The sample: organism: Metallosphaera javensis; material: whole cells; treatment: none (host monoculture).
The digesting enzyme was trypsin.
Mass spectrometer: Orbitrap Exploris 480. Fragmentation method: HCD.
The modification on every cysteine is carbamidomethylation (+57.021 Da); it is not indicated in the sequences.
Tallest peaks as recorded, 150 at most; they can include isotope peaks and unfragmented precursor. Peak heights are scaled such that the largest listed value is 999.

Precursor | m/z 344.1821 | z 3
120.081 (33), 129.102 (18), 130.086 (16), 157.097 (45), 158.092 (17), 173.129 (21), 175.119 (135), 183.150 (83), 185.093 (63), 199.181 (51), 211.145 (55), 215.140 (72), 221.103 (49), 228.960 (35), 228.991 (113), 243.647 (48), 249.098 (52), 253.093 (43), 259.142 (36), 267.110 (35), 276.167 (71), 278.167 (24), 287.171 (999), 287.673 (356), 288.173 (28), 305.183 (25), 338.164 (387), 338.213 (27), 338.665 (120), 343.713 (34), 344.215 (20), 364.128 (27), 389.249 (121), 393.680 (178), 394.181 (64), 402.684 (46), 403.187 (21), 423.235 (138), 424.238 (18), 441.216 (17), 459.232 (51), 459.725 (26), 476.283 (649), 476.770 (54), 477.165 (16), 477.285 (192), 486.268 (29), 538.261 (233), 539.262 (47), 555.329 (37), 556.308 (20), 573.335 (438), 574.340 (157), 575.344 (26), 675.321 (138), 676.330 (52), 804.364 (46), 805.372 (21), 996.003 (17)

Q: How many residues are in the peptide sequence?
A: The peptide has 8 residues.

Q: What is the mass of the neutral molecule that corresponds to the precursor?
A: In daltons, 1029.524, from (m/z − 1.00728) × 3.

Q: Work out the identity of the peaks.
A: imm F at 120.08; y1-NH3 at 158.09; y1 at 175.12; a2 at 199.18; y2-NH3 at 259.14; y2 at 276.17; y5 2+ at 338.16; y5 2+ isotope at 338.67; y6-H2O 2+ at 393.68; y6-H2O 2+ isotope at 394.18; y6 2+ at 402.68; y6 2+ isotope at 403.19; y3 at 423.24; y3 isotope at 424.24; y7 2+ at 459.23; y4 at 538.26; y4 isotope at 539.26; y5 at 675.32; y5 isotope at 676.33; y6 at 804.36; y6 isotope at 805.37

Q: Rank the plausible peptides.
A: LLEHDFTR, probability 0.99

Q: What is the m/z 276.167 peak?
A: The peak at m/z 276.167 is y2: the last 2 residues (TR), charge 1+.

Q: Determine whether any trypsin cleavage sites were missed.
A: Missed cleavages: none.

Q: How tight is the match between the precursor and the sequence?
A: With a calculated m/z of 344.1821, the error comes to +0.1 ppm.

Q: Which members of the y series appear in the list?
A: y1, y2, y3, y4, y5, y6 and y7.